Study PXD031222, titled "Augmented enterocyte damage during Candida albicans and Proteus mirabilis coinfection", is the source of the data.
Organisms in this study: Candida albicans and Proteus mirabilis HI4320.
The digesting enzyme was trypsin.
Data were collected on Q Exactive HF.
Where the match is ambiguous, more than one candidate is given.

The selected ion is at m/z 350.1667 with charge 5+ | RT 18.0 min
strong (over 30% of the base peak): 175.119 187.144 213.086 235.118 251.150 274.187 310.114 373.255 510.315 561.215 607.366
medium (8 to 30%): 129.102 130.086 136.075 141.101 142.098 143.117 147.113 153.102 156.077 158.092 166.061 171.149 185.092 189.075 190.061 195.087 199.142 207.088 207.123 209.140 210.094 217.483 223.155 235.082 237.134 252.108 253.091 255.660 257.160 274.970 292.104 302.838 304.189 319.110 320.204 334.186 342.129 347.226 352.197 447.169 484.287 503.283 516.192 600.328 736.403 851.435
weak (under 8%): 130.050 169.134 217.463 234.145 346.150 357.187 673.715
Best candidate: HGDHNHTPDEPHVVR
How sure: 0.99
Mods: none; Elemental formula: C73H107N27O24; Mass error: -0.6 ppm; Explained intensity: 62%; Backbone bonds with an ion: 11 of 14; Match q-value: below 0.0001; Organism: Proteus mirabilis; Stretches of unproven order: H1-G2, H6-P8
Ion assignments:
- 158.092: y1-NH3
- 171.149: int(VV-CO)
- 175.119: y1
- 185.092: int(PD-CO)
- 195.087: b2
- 199.142: int(VV)
- 207.123: int(PH-CO)
- 209.140: int(HV-CO)
- 213.086: int(PD)
- 235.118: int(PH)
- 237.134: int(HV)
- 252.108: int(HN)
- 253.091: int(DH)
- 255.660: y4^2+
- 257.160: y2-NH3
- 274.187: y2
- 292.104: b3-H2O
- 304.189: y5^2+
- 310.114: b3
- 334.186: int(PHV)
- 342.129: int(PDE)
- 373.255: y3
- 447.169: b4
- 510.315: y4
- 561.215: b5
- 607.366: y5
- 736.403: y6
- 851.435: y7